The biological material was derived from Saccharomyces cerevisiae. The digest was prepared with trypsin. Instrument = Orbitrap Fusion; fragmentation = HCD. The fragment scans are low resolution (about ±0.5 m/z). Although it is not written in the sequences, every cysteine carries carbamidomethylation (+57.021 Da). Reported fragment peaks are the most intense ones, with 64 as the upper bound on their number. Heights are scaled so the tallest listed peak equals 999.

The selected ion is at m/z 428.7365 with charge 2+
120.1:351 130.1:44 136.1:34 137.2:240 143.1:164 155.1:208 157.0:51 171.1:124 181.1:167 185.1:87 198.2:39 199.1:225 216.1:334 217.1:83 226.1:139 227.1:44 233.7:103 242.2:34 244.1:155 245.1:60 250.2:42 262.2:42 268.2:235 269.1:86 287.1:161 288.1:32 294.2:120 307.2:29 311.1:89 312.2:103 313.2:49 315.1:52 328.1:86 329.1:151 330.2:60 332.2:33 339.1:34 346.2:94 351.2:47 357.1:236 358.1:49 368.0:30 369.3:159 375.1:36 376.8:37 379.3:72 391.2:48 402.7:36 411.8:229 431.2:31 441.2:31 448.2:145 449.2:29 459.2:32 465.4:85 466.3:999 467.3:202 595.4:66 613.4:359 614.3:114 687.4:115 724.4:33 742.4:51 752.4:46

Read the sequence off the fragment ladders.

Since the precursor at m/z 428.7365 has charge 2+, its neutral mass is 855.458 Da.

Start at 19.018 (water plus a proton) and follow the y series from the C-terminus:
y ion 155.1: +136.1 = a gap (residues unknown)
y ion 268.2: +113.1 = L/I
y ion 369.3: +101.1 = T
y ion 466.3: +97.0 = P
y ion 613.4: +147.1 = F
y ion 742.4: +129.0 = E
From the last y ion up to MH+: 114.1 = N

Stepping through the b ions from the N-terminus, beginning from a proton (1.007):
b2 244.1: +243.1 = a gap (could be D + K/Q, or E + N, or G + W, or R + S, in either order)
b3 391.2: +147.1 = F

Putting the steps together: NEFPTL(136.1 Da). This is not a full sequence. L is written for L/I.

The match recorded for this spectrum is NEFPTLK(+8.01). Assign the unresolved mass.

136.1 = K(+8.01) (calculated 136.109)
The whole peptide comes to 855.458 Da, against 855.458 measured.

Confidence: 99%
Peak annotations:
- 466.3: y_4
- 613.4: y_5
- 120.1: Imm-F
- 216.1: a_2
- 137.2: y_1-18
- 268.2: y_2
- 155.1: y_1
- 467.3: y_4+i
- 369.3: y_3
- 244.1: b_2
- 226.1: b_2-18
- 614.3: y_5+i
- 233.7: y_4(2+)
- 595.4: y_5-18
- 742.4: y_6
- 391.2: b_3
- 351.2: y_3-18
- 250.2: y_2-18
- 724.4: y_6-18
- 307.2: y_5(2+)